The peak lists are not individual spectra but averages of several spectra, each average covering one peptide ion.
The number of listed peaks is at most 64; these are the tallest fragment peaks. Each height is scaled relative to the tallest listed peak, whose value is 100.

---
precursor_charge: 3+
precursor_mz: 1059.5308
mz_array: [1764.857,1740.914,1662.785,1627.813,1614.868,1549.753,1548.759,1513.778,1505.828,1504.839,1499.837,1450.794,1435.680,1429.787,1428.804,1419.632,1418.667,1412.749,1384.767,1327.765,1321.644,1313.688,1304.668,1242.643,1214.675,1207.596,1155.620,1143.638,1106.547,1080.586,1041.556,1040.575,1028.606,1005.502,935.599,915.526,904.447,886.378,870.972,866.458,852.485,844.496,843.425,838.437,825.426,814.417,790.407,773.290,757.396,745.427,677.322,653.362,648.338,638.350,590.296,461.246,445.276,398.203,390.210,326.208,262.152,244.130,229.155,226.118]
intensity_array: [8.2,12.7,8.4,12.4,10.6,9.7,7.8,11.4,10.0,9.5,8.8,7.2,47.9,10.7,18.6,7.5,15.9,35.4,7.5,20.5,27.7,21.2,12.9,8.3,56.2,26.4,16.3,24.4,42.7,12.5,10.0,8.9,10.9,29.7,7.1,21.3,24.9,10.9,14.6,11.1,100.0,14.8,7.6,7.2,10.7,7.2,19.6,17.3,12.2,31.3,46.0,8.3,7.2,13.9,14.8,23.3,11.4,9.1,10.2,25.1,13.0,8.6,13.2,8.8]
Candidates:
1. SSLGAIQNRLDSAVTNLN[+0.9840]NTTTNLSEAQSR: 0.85
2. SSLGAIQNRLDSAVTNLNN[+0.9840]TTTNLSEAQSR: 0.10
Modifications: deamidation on N18
Elemental formula: C128H218N42O52
Theoretical neutral mass: 3175.5705 Da
Intensity explained: 45%
Bonds covered: 19 of 29
Identified fragments (top candidate):
y2	262.15
y3	390.21
y4	461.25
y5	590.30
y6	677.32
y7	790.41
y8	904.45
y9	1005.50
y10	1106.55
y11	1207.60
y12	1321.64
y14	1549.75
y16	1764.86
b10	1040.58
b11	1155.62
b12	1242.64
b13	1313.69
b14	1412.75
b15	1513.78
b15^2	757.40
b16	1627.81
b16^2	814.42
b17	1740.91
b17^2	870.97
y13-H2O	1418.67
y13-NH3	1419.63
b5-H2O	398.20
b13-H2O^2	648.34
a14	1384.77

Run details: Species of origin: Escherichia coli. These are HCD spectra.